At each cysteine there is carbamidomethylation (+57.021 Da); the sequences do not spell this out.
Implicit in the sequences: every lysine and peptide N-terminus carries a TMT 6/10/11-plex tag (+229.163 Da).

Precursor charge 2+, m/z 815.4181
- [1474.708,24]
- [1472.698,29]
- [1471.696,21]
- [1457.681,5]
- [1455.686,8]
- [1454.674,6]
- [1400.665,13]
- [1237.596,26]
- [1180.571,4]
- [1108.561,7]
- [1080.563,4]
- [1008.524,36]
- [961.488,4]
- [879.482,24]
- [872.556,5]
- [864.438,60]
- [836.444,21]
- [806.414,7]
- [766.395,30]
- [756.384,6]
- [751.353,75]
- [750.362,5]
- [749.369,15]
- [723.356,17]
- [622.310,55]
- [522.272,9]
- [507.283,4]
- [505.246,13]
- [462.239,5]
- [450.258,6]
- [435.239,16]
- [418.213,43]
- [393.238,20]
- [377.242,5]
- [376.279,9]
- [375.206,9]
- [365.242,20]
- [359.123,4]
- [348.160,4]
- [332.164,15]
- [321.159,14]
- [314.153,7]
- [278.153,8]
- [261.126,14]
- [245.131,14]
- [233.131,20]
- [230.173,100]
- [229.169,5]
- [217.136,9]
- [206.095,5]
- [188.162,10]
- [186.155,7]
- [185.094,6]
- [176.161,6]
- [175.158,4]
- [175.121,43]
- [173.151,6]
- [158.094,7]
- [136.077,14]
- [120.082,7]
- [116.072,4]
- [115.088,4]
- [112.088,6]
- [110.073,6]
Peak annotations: 175.121: y1 | 435.239: y3 | 522.272: y4 | 766.395: y6 | 879.482: y7 | 1008.524: y8 | 1180.571: y10 | 1237.596: y11 | 393.238: b1 | 450.258: b2 | 507.283: b3 | 622.310: b4 | 751.353: b5 | 864.438: b6 | 961.488: b7 | 1108.561: b8 | 158.094: y1-NH3 | 321.159: y2-NH3 | 418.213: y3-NH3 | 505.246: y4-NH3 | 749.369: y6-NH3 | 365.242: a1 | 723.356: a5 | 836.444: a6 | 1080.563: a8 | 806.414: parent-H2O(2+) | 185.094: internal SP | 217.136: internal PF-CO | 233.131: internal PY-CO | 245.131: internal PF | 261.126: internal PY | 314.153: internal PFS-H2O | 332.164: internal PFS | 348.160: internal SPY | 359.123: internal GGDE | 112.088: imm(R-NH3) | 120.082: imm(F) | 136.077: imm(Y) | 230.173: whole tag
ID: YGGDEIPFSPYR
Confidence in the match: very strong, 99%
PTMs: only the fixed ones
Calculated monoisotopic mass: 1628.8038 Da
Precursor mass error: +11.0 ppm
Explained intensity: 79%
Protein: Filamin-A (Flna, Q8BTM8)
Protein positions: 1622-1633
Measured neutral mass: 1628.822 Da
Stretches of unproven order: P10-Y11

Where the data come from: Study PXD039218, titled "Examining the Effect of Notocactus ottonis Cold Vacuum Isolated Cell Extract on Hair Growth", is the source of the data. Recorded for this sample: organism: Mus musculus; material: skin; treatment: vehicle (propylene glycol, ethanol, water); time: 1 week; fraction: 4. Digestion protease: trypsin. These are HCD spectra acquired on Q Exactive.